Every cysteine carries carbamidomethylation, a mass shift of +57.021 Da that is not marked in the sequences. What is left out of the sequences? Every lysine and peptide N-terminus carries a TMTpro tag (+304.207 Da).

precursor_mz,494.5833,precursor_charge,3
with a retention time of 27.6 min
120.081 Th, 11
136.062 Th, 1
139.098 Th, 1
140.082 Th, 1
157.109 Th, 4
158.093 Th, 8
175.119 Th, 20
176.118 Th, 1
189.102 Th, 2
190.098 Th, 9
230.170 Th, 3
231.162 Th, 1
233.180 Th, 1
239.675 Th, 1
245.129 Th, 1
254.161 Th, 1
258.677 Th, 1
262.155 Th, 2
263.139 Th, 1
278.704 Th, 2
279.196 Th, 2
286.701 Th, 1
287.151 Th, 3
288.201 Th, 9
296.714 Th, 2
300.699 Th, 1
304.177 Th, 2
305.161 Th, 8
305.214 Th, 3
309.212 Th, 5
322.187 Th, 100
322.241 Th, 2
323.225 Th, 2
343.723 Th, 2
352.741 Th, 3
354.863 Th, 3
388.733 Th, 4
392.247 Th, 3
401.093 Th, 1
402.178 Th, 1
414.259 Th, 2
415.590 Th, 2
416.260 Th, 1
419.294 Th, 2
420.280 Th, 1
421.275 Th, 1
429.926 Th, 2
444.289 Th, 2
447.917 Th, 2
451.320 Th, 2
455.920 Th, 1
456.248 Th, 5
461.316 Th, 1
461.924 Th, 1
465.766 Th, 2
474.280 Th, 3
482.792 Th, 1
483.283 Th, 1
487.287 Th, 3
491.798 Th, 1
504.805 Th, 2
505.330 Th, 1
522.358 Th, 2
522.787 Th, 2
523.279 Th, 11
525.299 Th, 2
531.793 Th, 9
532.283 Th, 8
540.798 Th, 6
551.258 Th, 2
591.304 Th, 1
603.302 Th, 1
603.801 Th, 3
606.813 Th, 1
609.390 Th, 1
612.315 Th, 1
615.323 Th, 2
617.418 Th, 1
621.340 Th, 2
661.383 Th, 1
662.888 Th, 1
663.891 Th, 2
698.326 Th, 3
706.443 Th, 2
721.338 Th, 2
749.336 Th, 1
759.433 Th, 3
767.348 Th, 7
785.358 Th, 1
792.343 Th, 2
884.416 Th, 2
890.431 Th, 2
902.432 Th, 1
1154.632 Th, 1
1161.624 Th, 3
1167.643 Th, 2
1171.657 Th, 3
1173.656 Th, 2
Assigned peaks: y1 +R (175.119), y2 +F (322.187), y4 +ND (551.258), y5 +F (698.326), b1 +R (461.316), b1 2+ (231.162), b2 +R (617.418), b2 2+ (309.212), y1-H2O (157.109), y1-NH3 (158.093), y2-H2O (304.177), y2-NH3 (305.161), y6-H3PO4 (767.348), b2-NH3 2+ (300.699), b3-H3PO4 2+ (343.723), b5-H3PO4 2+ (474.280), b6-H3PO4 2+ (531.793), prec-H3PO4 3+ (461.924), imm F (120.081), whole tag (305.214)
Best candidate: RRS(ph)FNDFR, 99%
Chemical formula: C55[13C]7H98N19[15N]2O19P
Monoisotopic mass: 1480.7261 Da
Matched intensity: 53%
Bonds covered: 6 of 7
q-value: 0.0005
Protein match: Phosphatidylinositol 4-kinase alpha (Pi4ka, E9Q3L2)
Location: 231-238
Organism: Mus musculus
Observed mass: 1480.728 Da
Order not shown by the fragments: N5-D6

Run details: The origin of the sample is Mus musculus. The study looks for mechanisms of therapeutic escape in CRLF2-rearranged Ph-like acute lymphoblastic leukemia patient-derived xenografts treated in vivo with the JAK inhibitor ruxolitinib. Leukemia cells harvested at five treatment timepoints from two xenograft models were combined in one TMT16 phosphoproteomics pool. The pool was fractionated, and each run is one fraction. Conditions of this sample: run type: fraction series; material: leukemia cells from xenograft; health: CRLF2-rearranged Ph-like B-cell acute lymphoblastic leukemia; treatment: ruxolitinib in vivo; extract: TiO2 phosphopeptide enrichment; mixed channels: ruxolitinib 0, 3, 7, 28, 56 days in two xenograft models; fraction: 10. Proteins were proteolysed with trypsin. The fragmentation method was HCD, and the measurements were made on Q Exactive HF.